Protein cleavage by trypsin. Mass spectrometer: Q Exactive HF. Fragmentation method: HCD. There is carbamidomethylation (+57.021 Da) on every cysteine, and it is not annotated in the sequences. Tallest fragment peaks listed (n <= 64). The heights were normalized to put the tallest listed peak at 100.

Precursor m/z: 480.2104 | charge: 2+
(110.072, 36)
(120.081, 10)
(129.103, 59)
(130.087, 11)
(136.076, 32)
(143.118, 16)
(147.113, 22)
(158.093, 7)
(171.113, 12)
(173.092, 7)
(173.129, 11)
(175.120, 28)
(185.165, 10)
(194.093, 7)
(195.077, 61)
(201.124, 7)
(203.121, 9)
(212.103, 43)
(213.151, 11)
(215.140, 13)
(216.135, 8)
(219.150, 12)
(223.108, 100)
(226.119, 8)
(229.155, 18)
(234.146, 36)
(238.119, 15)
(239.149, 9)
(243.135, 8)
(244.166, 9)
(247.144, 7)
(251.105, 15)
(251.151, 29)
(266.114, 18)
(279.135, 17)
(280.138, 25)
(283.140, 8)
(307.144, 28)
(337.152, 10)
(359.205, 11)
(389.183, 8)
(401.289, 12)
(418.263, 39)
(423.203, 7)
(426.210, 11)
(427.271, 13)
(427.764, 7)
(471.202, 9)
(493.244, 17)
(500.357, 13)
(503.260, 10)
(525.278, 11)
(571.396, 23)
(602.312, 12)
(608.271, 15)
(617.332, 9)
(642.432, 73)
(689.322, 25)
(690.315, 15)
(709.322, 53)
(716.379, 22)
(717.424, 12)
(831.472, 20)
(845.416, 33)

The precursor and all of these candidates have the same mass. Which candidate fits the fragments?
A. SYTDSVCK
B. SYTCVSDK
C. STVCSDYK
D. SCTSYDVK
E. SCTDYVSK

Select A (SYTDSVCK). Matched b and y ion counts: 6 for A, 4 for B, 1 for C, 1 for D and 2 for E.

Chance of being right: 99%
Peak assignments:
129.10: y1-H2O
130.09: y1-NH3
136.08: immonium Y
147.11: y1
223.11: a2
238.12: y4-H2O^2+
251.11: b2
307.14: y2
389.18: y3-NH3
471.20: p-H2O^2+
493.24: y4
608.27: y5
709.32: y6